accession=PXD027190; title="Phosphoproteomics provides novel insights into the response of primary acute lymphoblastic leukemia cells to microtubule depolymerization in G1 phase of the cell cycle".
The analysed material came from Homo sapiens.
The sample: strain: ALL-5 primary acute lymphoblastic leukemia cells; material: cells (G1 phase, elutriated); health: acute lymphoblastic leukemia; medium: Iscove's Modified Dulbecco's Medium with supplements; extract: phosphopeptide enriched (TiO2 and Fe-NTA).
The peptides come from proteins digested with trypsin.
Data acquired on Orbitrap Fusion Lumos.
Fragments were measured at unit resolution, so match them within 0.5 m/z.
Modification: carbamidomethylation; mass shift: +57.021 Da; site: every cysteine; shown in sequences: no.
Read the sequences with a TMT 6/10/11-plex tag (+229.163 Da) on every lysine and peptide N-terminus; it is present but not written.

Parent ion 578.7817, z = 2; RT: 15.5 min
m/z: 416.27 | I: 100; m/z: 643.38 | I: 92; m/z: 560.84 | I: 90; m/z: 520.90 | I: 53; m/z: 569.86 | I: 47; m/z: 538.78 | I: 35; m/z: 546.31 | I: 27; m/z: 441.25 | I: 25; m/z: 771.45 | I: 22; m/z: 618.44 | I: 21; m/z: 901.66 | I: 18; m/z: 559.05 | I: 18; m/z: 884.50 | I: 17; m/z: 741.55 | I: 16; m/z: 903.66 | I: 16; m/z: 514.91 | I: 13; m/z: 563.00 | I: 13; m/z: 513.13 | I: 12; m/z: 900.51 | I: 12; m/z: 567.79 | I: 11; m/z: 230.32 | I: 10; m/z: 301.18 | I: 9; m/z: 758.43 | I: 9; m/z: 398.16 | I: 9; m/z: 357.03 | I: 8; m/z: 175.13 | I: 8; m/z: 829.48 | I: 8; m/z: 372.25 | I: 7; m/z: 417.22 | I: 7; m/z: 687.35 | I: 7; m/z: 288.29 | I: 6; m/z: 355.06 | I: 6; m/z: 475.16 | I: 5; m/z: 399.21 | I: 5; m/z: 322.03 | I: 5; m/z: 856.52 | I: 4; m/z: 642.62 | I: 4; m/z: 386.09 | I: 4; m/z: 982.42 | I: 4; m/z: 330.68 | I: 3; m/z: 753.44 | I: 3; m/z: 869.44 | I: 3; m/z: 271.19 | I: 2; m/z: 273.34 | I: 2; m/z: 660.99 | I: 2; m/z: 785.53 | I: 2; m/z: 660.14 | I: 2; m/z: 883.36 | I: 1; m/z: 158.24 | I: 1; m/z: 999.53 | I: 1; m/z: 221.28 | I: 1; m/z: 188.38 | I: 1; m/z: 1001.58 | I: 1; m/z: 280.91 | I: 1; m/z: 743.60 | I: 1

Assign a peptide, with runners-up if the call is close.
{"AAS[Phospho]SDQLR": "probable, 95%"}

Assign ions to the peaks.
175.13 y1
288.29 y2
416.27 y3
618.44 y5
856.52 y7
301.18 b1
372.25 b2
741.55 b5
869.44 b6
982.42 b7
271.19 y2-NH3
398.16 y3-H2O
687.35 y6-H3PO4
758.43 y7-H3PO4
441.25 b3-H3PO4
643.38 b5-H3PO4
771.45 b6-H3PO4
884.50 b7-H3PO4
273.34 a1
569.86 precursor-H2O++
417.22 y3 M+1